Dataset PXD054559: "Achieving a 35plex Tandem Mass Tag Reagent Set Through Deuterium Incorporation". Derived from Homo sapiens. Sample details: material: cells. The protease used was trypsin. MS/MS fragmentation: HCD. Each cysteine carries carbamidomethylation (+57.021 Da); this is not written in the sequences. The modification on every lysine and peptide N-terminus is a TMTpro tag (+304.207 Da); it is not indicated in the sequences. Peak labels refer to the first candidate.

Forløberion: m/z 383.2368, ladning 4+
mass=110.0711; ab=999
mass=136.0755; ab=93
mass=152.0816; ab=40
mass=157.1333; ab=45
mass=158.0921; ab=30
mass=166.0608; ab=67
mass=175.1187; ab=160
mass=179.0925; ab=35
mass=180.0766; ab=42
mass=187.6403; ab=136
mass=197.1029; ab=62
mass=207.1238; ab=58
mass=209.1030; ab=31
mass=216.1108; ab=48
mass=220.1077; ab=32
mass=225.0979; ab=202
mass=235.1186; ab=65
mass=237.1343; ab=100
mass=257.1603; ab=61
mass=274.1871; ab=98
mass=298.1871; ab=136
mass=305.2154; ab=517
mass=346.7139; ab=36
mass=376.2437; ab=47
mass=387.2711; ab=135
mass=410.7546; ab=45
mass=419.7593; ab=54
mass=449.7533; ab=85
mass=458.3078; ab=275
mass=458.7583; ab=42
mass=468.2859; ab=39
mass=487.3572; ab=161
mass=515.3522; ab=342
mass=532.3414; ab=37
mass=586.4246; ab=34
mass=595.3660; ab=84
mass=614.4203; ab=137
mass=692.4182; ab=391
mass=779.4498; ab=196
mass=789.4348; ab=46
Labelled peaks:
ion	m/z
y1 +R	175.1187
y2 +V	274.1871
y3 +I	387.2711
y4 +A	458.3078
y5 +H	595.3660
y5^2	298.1871
y6 +P	692.4182
y6^2	346.7139
y7 +S	779.4498
y8^2 +H	458.7583
b2 +PL	515.3522
b3 +V	614.4203
b4^2 +H	376.2437
b5^2 +S	419.7593
b6^2 +P	468.2859
y1-NH3	158.0921
y2-NH3	257.1603
y8-H2O^2	449.7533
b5-H2O^2	410.7546
a2	487.3572
a3	586.4246
int. HS-CO	197.1029
int. PH-CO	207.1238
int. HA	209.1030
int. HS	225.0979
int. PH	235.1186
int. VH	237.1343
immonium H	110.0711
intact tag	305.2154
Match: PLVHSPHAIVR
Estimated confidence: 90%
Competing matches: n/a
Modifications: only the fixed ones
Calculated mass: 1528.9163 Da
Precursor error: +1.2 ppm
Explained intensity: 88%
Bond coverage: 9 of 10